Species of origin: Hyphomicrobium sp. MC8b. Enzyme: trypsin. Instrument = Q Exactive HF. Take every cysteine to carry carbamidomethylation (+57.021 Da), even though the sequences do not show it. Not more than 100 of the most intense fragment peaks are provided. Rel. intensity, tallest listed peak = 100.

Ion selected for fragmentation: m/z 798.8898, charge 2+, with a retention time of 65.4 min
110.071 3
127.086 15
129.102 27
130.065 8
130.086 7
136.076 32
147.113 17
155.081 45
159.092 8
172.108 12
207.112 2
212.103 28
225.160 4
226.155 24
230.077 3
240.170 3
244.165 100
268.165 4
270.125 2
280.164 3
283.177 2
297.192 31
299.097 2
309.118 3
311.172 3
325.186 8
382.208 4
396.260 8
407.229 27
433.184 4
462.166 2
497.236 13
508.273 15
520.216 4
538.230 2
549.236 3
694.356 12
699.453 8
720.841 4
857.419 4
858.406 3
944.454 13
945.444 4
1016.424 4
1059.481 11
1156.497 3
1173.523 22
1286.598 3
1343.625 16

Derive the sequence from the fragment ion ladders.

The 2+ precursor at m/z 798.8898 corresponds to a neutral mass of 1595.765 Da.

In the y series, reading runs from the C-terminus and begins at water plus a proton (19.018):
y1 147.113: +128.095 = K
y2 244.165: +97.052 = P
y3 407.229: +163.064 = Y
y4 508.273: +101.044 = T
y5 694.356: +186.083 = W
y6 857.419: +163.063 = Y
y7 944.454: +87.035 = S
y8 1059.481: +115.027 = D
y9 1173.523: +114.042 = N
y10 1286.598: +113.075 = L/I
y11 1343.625: +57.027 = G
Subtracting the last y ion from MH+: 253.15 = a gap that may be P + R (this step gives no order)

What the steps support is (253.15 Da)GLNDSYWTYPK; they leave the rest open. L stands for leucine or isoleucine, which have the same mass.

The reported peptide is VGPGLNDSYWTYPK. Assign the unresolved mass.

253.15 Da is VGP, whose residues add up to 253.143.
Total: 1595.762 Da calculated, 1595.765 Da from the precursor.

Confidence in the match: near certain, 99%
Ions assigned: 244.165 is y2, 155.081 is int. GP, 136.076 is imm Y, 212.103 is int. GPG, 129.102 is a2, 407.229 is y3, 226.155 is a3, 1173.523 is y9, 147.113 is y1, 1343.625 is y11, 127.086 is int. GP-CO, 508.273 is y4, 497.236 is int. PGLND, 944.454 is y7, 694.356 is y5, 1059.481 is y8, 325.186 is int. GPGL, 159.092 is imm W, 130.086 is y1-NH3, 382.208 is int. PGLN, 268.165 is int. PGL, 857.419 is y6, 720.841 is y12(2+), 1286.598 is y10, 230.077 is int. ND, 1156.497 is y9-NH3, 311.172 is b4, 283.177 is a4, 538.230 is int. SYWT